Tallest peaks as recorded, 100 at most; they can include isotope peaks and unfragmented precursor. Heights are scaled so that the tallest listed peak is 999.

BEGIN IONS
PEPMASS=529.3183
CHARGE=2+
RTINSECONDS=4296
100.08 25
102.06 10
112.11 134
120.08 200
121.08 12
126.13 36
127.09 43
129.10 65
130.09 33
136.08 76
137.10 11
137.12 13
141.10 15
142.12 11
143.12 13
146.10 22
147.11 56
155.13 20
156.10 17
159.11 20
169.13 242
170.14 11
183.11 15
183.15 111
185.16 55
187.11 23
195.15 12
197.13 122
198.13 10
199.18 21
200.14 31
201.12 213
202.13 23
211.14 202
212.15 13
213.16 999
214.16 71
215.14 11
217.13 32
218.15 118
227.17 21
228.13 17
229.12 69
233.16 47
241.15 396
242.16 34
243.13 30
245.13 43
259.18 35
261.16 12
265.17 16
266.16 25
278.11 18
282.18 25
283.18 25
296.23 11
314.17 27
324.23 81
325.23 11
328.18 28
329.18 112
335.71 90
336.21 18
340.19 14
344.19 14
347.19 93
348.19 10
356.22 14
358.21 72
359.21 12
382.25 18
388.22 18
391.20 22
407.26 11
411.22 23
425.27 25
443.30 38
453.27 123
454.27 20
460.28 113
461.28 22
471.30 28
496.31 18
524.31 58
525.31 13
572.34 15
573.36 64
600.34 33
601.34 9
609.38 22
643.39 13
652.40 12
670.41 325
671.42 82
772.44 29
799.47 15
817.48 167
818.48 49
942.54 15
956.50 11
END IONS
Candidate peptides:
1. [Delta:H(2)C(2)]-TLFPLIEAK - moderate
Interpreted peaks: a1 (100.08), immonium E (102.06), immonium F (120.08), immonium F isotope (121.08), y1-H2O (129.10), y1-NH3 (130.09), y1 (147.11), int PL-CO (183.15), int LI-CO (199.18), y2-H2O (200.14), y2-NH3 (201.12), y2-NH3 isotope (202.13), int PL (211.14), int PL isotope (212.15), a2 (213.16), a2 isotope (214.16), int IE-CO (215.14), int FP-CO (217.13), y2 (218.15), int LI (227.17), int LF-CO (233.16), b2 (241.15), b2 isotope (242.16), int IE (243.13), int FP (245.13), int LF (261.16), int IEA (314.17), int PLI (324.23), int PLI isotope (325.23), y3-H2O (329.18), y6++ (335.71), y6++ isotope (336.21), y3 (347.19), y3 isotope (348.19), int LIE (356.22), int LFP (358.21), int LFP isotope (359.21), b3 (388.22), int PLIE (453.27), int PLIE isotope (454.27), y4 (460.28), y4 isotope (461.28), int LFPL (471.30), int PLIEA (524.31), int PLIEA isotope (525.31), y5 (573.36), y6-H2O (652.40), y6 (670.41), y6 isotope (671.42), y7-H2O (799.47), y7 (817.48), y7 isotope (818.48)

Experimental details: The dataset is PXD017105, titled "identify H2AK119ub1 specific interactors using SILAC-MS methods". Sample: Homo sapiens. The sample: strain: HEK293T; material: nuclear extract pull-down; extract: mononucleosome pull-down, in-gel digest; bait: H2AK119ub1 mononucleosome and unmodified H2A mononucleosome mixed. The protease here was trypsin. The mass spectrometer used was Q Exactive, with HCD as the fragmentation method.